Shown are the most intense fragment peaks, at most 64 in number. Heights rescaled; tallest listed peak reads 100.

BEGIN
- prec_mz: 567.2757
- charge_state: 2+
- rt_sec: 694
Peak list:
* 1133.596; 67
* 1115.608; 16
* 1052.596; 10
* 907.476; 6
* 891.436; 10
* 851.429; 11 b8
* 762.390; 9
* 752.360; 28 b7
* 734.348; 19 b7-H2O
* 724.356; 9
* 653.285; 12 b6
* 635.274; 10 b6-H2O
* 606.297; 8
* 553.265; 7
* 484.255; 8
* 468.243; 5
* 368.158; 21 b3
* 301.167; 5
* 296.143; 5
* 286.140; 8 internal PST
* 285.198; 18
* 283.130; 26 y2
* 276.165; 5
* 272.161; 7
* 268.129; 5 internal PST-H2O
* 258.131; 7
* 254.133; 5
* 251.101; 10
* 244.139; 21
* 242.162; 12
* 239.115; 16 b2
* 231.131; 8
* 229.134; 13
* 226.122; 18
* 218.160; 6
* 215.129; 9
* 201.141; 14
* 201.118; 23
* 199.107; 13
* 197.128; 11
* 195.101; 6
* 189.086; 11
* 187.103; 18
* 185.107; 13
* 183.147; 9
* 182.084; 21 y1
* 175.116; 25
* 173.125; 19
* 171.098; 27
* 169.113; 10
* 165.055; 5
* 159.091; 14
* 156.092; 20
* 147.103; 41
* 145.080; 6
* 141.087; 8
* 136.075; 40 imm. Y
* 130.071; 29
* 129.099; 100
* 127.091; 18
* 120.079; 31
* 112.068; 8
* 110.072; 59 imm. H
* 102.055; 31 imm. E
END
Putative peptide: THEPSTVVTY
Assignment confidence: 0.99
Could also be: none found
Elemental formula: C50H76N12O18
Precursor error: -2.8 ppm
Bond coverage: 6 of 9
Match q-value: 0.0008
Neutral mass: 1132.537 Da
Stretches of unproven order: T1-H2, P4-T6

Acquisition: For digestion, trypsin was used.